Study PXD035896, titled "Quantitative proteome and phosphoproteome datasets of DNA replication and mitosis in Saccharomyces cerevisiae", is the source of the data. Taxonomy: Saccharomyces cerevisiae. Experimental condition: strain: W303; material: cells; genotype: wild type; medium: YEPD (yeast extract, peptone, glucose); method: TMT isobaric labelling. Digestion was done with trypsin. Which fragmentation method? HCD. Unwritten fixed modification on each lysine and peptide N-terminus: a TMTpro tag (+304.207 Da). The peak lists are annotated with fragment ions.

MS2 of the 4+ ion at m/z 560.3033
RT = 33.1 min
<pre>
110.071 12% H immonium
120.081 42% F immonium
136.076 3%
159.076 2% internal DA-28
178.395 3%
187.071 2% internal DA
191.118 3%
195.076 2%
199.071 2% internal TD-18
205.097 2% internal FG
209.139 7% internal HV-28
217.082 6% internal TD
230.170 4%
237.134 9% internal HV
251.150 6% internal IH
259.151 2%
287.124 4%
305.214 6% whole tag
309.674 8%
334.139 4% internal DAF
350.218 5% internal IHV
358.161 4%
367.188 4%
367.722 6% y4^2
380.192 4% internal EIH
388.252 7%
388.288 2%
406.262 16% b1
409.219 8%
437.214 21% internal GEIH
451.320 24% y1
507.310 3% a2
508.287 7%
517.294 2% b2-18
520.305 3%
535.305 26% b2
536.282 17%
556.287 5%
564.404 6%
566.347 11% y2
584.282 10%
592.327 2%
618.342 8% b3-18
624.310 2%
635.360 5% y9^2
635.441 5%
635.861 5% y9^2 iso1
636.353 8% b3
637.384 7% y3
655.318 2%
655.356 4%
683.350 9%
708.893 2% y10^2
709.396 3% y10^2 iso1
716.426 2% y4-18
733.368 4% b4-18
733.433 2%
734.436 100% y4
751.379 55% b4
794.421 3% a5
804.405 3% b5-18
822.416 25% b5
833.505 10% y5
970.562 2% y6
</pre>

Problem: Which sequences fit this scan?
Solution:
- TETDAFGEIHVPADK (confidence 99%)

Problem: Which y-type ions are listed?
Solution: y1, y2, y3, y4, y5, y6, y9 and y10.

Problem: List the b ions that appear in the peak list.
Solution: b1, b2, b3, b4 and b5.

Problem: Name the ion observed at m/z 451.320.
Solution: What appears at m/z 451.320 is y1, namely the last residue (K), charge 1+.

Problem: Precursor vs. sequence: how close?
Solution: From the calculated m/z, 560.3029, an error of +0.7 ppm follows.